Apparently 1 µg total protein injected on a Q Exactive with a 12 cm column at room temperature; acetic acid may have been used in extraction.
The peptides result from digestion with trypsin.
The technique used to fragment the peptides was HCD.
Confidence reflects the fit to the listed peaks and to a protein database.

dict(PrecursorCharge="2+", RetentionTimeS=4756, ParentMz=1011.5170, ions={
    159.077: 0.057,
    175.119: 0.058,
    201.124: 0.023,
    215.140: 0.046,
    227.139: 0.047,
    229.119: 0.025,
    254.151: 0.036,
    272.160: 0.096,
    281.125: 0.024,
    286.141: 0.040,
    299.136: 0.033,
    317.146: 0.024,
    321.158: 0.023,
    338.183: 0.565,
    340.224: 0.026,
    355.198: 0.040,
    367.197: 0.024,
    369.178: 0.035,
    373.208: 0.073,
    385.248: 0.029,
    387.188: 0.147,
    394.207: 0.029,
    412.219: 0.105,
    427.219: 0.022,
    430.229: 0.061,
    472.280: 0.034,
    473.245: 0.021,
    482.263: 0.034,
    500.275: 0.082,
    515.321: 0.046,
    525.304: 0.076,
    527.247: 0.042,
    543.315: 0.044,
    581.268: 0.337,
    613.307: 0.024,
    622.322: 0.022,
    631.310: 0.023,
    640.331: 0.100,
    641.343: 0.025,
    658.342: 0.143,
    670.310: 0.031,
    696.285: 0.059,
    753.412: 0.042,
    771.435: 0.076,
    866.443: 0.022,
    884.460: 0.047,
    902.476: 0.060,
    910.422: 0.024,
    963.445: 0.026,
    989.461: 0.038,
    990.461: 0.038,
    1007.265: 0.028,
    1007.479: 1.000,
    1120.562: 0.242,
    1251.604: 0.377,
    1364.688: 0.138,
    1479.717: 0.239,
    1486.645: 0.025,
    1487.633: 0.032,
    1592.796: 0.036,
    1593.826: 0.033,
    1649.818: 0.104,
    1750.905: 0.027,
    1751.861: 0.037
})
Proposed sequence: SALTGLDIMIPTLDGADYR, 0.99
Formula: C88H144N22O30S | Theoretical neutral mass: 2021.0139 Da | Bonds covered: 14 of 18 | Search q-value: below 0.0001 | Order not shown by the fragments: S1-A2, T12-L13, G15-D17
Peaks accounted for:
b2 159.077
y1 175.119
internal LD-CO 201.124
internal LT 215.140
internal LD 229.119
b3-H2O 254.151
b3 272.160
internal GLD 286.141
y2-NH3 321.158
y2 338.183
b4-H2O 355.198
b4 373.208
internal TGLD 387.188
b5-H2O 412.219
internal PTLD 427.219
b5 430.229
internal LDIM 473.245
a6 515.321
b6-H2O 525.304
b6 543.315
y5 581.268
b7-H2O 640.331
b7 658.342
y6 696.285
b8-H2O 753.412
b8 771.435
b9-H2O 884.460
b9 902.476
y8 910.422
y9-H2O 989.461
y9-NH3 990.461
y9 1007.479
y10 1120.562
y11 1251.604
y12 1364.688
y13 1479.717
y14 1592.796
y15 1649.818